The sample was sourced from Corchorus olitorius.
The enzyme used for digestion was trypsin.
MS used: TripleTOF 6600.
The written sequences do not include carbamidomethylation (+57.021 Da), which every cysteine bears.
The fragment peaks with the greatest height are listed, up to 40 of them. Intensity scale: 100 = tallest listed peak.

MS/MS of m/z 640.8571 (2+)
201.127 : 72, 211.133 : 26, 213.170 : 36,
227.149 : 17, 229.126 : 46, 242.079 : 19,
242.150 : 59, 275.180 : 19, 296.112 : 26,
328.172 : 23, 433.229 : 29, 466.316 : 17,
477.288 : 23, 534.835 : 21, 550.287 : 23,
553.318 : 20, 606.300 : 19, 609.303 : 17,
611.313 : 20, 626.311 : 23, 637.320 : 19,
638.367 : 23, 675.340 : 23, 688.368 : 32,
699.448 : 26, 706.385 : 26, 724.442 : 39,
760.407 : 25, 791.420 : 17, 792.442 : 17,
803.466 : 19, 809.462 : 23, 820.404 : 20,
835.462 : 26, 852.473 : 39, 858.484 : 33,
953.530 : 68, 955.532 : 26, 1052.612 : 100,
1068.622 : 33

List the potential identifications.
EVVTQISTYLK
ID confidence: firm, 99%
Competing matches: none close

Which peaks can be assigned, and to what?
a2: 201.127
b2: 229.126
y8^2+: 477.288
y6-H2O: 706.385
y6: 724.442
y7-NH3: 835.462
y7: 852.473
b8: 858.484
y8: 953.530
y9: 1052.612

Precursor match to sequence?
Using the theoretical m/z of 640.8585, one obtains an error of -2.1 ppm.

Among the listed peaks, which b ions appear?
b2 and b8.

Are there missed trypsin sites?
No missed sites.

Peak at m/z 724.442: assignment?
m/z 724.442 = y6; the last 6 residues (ISTYLK), charge 1+.